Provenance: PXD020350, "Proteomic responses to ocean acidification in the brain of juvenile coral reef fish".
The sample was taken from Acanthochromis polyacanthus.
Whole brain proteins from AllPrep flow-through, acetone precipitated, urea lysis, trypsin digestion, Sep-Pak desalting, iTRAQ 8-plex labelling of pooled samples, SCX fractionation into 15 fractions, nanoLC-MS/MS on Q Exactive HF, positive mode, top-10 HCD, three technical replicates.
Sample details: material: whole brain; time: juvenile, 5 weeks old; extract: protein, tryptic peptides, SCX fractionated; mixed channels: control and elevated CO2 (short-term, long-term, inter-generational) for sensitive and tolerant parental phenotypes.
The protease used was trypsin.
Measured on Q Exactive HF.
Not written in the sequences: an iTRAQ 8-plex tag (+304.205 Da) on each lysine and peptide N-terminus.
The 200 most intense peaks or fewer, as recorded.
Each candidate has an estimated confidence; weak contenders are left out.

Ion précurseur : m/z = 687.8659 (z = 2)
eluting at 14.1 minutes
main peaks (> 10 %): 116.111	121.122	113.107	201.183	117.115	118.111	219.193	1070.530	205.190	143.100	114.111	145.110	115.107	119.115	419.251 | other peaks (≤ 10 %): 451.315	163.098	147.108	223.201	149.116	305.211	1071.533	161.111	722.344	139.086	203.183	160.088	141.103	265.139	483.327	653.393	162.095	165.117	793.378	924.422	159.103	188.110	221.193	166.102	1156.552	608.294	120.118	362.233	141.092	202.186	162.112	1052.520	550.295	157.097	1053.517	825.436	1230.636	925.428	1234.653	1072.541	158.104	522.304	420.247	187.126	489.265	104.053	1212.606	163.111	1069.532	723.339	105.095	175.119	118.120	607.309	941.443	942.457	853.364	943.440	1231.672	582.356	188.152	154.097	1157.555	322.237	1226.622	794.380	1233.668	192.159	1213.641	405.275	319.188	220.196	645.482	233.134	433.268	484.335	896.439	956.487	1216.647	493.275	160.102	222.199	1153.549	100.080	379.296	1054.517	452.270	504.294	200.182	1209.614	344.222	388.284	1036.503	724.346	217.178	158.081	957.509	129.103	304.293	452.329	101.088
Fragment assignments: M immonium (104.053), reporter (113.107), reporter (114.111), reporter (115.107), reporter (116.111), reporter (117.115), reporter (118.111), reporter (118.120), reporter (119.115), reporter (120.118), reporter (121.122), tag ion (305.211), b1 (419.251), y1 (451.315), a2 (522.304), b2 (550.295), y2 (582.356), b3 (607.309), y3 (653.393), b4 (722.344), b5 (793.378), b5 13C (794.380), y5 (825.436), b6 (924.422), b6 13C (925.428), y6 (956.487)
Peptide: NMGDAMK (90%)
Modifications: only the fixed ones | Molecular formula: C43[13C]14H99N15[15N]2O17S2 | Calculated monoisotopic mass: 1373.7257 Da | Precursor error: -6.1 ppm | Share of listed intensity explained: 56% | Taxon: Acanthochromis polyacanthus | Precursor neutral mass: 1373.717 Da | Order taken from the database: none